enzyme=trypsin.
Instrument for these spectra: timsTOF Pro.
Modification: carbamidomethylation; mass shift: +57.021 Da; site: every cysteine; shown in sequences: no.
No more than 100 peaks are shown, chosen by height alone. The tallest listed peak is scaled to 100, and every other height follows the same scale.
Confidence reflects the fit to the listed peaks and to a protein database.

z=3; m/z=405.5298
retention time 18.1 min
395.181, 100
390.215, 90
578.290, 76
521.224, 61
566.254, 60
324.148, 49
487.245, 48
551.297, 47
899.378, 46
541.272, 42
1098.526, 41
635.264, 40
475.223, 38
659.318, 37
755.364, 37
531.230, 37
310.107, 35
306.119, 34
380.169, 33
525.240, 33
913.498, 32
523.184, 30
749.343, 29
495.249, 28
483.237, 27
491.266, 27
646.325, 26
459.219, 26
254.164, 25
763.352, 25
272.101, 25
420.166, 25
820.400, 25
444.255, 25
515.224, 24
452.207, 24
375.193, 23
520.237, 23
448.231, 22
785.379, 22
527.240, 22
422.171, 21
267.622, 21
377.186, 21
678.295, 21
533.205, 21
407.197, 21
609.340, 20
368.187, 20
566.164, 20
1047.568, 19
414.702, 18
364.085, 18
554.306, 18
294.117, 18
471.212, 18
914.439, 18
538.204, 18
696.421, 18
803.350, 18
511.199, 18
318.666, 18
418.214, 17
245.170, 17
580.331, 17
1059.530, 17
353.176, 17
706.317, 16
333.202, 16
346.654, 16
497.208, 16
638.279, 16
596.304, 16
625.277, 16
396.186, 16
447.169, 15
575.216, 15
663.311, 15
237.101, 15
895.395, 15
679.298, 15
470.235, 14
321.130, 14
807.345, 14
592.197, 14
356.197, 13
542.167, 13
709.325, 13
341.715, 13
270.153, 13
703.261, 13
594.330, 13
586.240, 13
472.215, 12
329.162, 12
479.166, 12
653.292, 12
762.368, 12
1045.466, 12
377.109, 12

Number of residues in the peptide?
The peptide has 11 residues.

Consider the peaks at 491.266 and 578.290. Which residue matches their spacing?
Subtraction gives 87.024, which matches the residue mass of serine (S) (87.032).

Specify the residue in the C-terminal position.
Lysine, symbol K.

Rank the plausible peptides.
AWHAGNSTWGK
Assignment confidence: good, 90%
Runners-up: none

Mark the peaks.
y3 at 390.215 | y4 at 491.266 | y5 at 578.290 | y7 at 749.343 | y8 at 820.400 | b3 at 395.181 | b7-H2O at 706.317 | b8-H2O at 807.345 | b3 iso1 at 396.186

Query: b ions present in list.
b3.

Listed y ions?
y3, y4, y5, y7 and y8.